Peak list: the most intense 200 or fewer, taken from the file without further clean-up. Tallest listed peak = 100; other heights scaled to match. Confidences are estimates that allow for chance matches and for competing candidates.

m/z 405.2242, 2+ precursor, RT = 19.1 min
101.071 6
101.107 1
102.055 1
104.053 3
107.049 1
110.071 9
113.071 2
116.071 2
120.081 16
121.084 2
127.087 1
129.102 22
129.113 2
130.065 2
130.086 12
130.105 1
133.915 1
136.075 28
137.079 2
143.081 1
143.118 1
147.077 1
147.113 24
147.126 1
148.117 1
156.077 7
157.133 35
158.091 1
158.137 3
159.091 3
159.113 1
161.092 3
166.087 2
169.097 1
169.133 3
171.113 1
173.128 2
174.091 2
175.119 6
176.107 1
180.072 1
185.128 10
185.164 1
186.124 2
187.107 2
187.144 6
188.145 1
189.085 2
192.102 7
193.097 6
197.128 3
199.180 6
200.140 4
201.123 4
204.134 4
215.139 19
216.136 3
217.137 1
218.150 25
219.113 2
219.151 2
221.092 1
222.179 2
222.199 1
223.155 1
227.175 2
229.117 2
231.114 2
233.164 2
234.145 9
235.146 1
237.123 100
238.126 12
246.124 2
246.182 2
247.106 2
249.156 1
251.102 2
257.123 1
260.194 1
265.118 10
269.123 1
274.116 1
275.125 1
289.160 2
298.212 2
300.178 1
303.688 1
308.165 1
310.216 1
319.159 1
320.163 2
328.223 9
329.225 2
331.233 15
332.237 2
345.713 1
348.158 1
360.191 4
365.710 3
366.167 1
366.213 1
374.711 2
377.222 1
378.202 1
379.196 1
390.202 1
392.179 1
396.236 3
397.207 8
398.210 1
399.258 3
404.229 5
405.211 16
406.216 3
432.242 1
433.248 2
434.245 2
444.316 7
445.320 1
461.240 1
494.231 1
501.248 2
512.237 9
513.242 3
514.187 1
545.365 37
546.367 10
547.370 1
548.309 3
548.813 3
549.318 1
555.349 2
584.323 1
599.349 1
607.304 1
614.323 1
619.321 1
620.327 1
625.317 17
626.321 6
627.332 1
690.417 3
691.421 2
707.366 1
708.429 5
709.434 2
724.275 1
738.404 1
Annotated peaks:
- 101.107: imm. K
- 129.102: y1-H2O
- 130.086: y1-NH3
- 136.075: imm. Y
- 137.079: imm. Y isotope
- 147.113: y1
- 148.117: y1 isotope
- 157.133: a2
- 158.137: a2 isotope
- 185.128: b2
- 216.136: y2-H2O
- 217.137: y2-H2O isotope
- 234.145: y2
- 235.146: y2 isotope
- 298.212: b3
- 379.196: y3-H2O
- 392.179: LDY internal
- 397.207: y3
- 398.210: y3 isotope
- 512.237: y4
- 513.242: y4 isotope
- 607.304: y5-H2O
- 625.317: y5
- 626.321: y5 isotope
- 738.404: y6
Possible sequences:
* ALLDYSK	99%
Precursor mass error: +1.0 ppm | Share of listed intensity explained: 28% | Backbone bonds with an ion: 6 of 6 | Measured neutral mass: 808.434 Da | Order taken from the database: none

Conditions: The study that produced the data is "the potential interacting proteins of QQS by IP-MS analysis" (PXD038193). In terms of species, the sample is from Arabidopsis thaliana. Sample details: material: anthers; time: flower stage 12-15; genotype: QQS overexpression (35S:QQS-Flag); extract: anti-FLAG immunoprecipitation. The sample was digested using trypsin. How were the spectra acquired? On LTQ, using HCD.